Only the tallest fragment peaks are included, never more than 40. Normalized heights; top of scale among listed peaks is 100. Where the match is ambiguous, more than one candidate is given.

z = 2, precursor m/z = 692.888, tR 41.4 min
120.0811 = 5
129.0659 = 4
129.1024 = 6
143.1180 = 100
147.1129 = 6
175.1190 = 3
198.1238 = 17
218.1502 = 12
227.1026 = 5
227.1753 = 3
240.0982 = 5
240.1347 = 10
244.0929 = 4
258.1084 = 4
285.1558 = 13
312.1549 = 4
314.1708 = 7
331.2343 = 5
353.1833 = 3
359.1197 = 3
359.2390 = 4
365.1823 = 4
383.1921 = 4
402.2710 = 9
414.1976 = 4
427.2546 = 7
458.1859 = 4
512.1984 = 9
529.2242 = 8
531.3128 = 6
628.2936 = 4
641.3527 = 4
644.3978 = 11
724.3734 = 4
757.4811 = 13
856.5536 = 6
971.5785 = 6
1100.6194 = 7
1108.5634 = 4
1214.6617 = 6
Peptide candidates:
1. [Carbamidomethyl]-LNEDVILEAIAK [probable, 85%]
Modified residues: carbamidomethylation on the N-terminus | Molecular formula: C61H105N15O21 | Explained intensity: 75% | Bond coverage: 11 of 11 | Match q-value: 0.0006 | Measured neutral mass: 1383.761 Da | Order not fixed by the main ion series: none
Peak assignments: 143.12 [a1], 757.48 [y7], 285.16 [b2], 218.15 [y2], 644.40 [y6], 512.20 [b4-NH3], 402.27 [y4], 529.22 [b4], 427.25 [int. ILEA], 1100.62 [y10], 314.17 [int. LEA], 1214.66 [y11], 971.58 [y9], 531.31 [y5], 129.10 [y1-H2O], 147.11 [y1], 856.55 [y8], 331.23 [y3], 414.20 [b3], 628.29 [b5], 458.19 [int. NEDV], 244.09 [int. NE], 359.12 [int. NED], 227.18 [int. IL]

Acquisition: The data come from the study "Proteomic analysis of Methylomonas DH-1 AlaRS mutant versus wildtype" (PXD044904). Sample: Methylomonas sp. Experimental condition: strain: DH-1; material: cells; medium: nitrate mineral salts medium with 20% methane. Protease used: trypsin. Fragmentation: HCD; instrument: Q Exactive Plus.